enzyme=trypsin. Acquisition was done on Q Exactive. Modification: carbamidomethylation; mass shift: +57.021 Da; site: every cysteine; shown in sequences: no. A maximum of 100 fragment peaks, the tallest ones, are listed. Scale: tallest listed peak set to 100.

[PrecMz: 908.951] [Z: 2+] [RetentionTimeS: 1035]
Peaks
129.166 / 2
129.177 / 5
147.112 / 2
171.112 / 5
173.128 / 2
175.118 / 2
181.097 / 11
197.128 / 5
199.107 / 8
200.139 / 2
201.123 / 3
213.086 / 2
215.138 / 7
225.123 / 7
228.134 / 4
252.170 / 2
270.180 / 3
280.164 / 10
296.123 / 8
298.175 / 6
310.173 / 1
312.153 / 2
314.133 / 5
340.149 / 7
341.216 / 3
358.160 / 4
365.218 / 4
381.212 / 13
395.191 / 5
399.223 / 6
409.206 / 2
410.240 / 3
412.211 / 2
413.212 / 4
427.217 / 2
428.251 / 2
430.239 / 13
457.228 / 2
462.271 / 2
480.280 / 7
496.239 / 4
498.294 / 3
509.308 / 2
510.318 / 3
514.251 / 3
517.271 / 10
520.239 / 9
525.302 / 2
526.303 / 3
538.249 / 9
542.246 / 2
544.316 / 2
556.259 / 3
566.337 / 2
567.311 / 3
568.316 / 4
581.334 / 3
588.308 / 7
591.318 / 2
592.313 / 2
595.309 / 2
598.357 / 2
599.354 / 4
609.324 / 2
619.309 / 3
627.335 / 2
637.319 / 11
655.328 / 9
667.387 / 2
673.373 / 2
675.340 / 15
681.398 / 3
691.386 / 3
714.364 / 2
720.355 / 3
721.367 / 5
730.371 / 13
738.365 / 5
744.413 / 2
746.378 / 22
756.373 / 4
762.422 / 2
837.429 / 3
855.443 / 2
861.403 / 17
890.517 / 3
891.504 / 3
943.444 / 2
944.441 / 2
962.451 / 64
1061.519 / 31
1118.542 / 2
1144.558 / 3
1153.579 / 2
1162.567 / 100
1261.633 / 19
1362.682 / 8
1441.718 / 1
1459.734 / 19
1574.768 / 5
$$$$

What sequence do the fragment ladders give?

The precursor ion (m/z 908.951, charge 2+) has a neutral mass of 1815.887 Da.

Series: y; read from: C-terminus; start: water plus a proton (19.018):
y1 175.118: +156.100 = R
y(n) 430.239: +255.121 = residues not identified by this step
y(n) 517.271: +87.032 = S
y(n) 588.308: +71.037 = A
y(n) 675.340: +87.032 = S
y(n) 746.378: +71.038 = A
y(n) 861.403: +115.025 = D
y(n) 962.451: +101.048 = T
y(n) 1061.519: +99.068 = V
y(n) 1162.567: +101.048 = T
y(n) 1261.633: +99.066 = V
y(n) 1362.682: +101.049 = T
y(n) 1459.734: +97.052 = P
y(n) 1574.768: +115.034 = D
From the end of the y ladder to the whole peptide (MH+): 242.13 = a gap that fits E + L/I, or K + N (order open)

In the b series, reading runs from the N-terminus and begins at a proton (1.007):
b(n) 358.160: +357.153 = residues not identified by this step
b(n) 556.259: +198.099 = a gap that fits P + T (order open)
b(n) 655.328: +99.069 = V
b(n) 756.373: +101.045 = T
b(n) 855.443: +99.070 = V

That gives <gap 242.13>DPTVTVTDASAS<gap 255.121>R; these steps do not settle the rest.

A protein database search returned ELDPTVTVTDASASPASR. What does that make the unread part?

EL accounts for the 242.13 gap (calc. 242.127).
PAS accounts for the 255.121 gap (calc. 255.122).
Its calculated mass is 1815.885 Da, and the precursor gives 1815.887.

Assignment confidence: secure, 99%
Annotation:
  1162.57 y12
  962.45 y10
  1061.52 y11
  746.38 y8
  1261.63 y13
  1459.73 y15
  861.40 y9
  675.34 y7
  430.24 y4
  730.37 y15^2+
  181.10 int(PT-18)
  637.32 b6-18
  280.16 int(PTV-18)
  517.27 y5
  538.25 b5-18
  655.33 b6
  296.12 int(DPT-18)
  1362.68 y14
  199.11 int(PT)
  340.15 b3-18
  588.31 y6
  225.12 b2-18
  215.14 a2
  399.22 int(PTVT)
  298.18 int(PTV)
  171.11 int(PT-28)
  721.37 y15-18^2+
  1574.77 y16
  314.13 int(DPT)
  738.37 b7-18
  358.16 b3
  413.21 y4-17
  756.37 b7
  837.43 b8-18
  1144.56 y12-18
  556.26 b5
  498.29 int(PTVTV)
  201.12 int(TV)
  175.12 y1
  944.44 y10-18
  627.34 a6
  427.22 int(LDPT)
  173.13 int(TV-28)
  213.09 int(DP)
  855.44 b8
  1441.72 y15-18